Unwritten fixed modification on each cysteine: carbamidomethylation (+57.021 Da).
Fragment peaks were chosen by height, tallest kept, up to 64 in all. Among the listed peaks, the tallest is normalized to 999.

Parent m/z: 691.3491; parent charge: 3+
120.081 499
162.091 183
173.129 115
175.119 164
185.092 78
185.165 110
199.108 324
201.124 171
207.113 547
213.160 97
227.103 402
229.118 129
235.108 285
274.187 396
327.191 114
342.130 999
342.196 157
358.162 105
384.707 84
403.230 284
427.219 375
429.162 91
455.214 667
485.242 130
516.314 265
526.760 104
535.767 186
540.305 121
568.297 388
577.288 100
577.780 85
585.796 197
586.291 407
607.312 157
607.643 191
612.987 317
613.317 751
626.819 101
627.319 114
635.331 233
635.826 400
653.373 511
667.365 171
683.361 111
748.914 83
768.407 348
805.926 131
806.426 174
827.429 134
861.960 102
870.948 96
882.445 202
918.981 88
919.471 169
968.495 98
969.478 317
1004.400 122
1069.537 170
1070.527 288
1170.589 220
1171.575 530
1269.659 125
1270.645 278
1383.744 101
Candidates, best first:
1. FSPEDIIVTTSNN(+0.98)HIEVR: high
Modified residues: deamidation on N13
Formula: C90H142N24O32
Monoisotopic mass: 2071.0222 Da
Backbone bonds with an ion: 16 of 17
Species: Homo sapiens
Peak assignments:
342.13  int. PED
613.32  y16+++
455.21  int. PEDI
207.11  a2
1171.58  y10
653.37  y5
120.08  F immonium
586.29  y10++
227.10  int. PE
635.83  y11++
274.19  y2
568.30  int. PEDII
768.41  y6
199.11  int. PE-CO
969.48  y8
1070.53  y9
235.11  b2
403.23  y3
1270.65  y11
516.31  y4
882.45  y7
535.77  y9++
806.43  y14++
201.12  int. VT
667.37  int. PEDIIV
919.47  y16++
175.12  y1
485.24  y8++
229.12  int. DI
173.13  int. VT-CO
627.32  y11-NH3++
327.19  y5++
683.36  y12-H2O++
185.17  int. IV-CO
358.16  int. EDI
526.76  y9-H2O++
626.82  y11-H2O++
1383.74  y12
577.29  y10-H2O++
213.16  int. IV
870.95  y15++
429.16  int. SPED
577.78  y10-NH3++
384.71  y6++
748.91  y13++
185.09  int. SP

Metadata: Organism: Homo sapiens. Acquired with HCD fragmentation.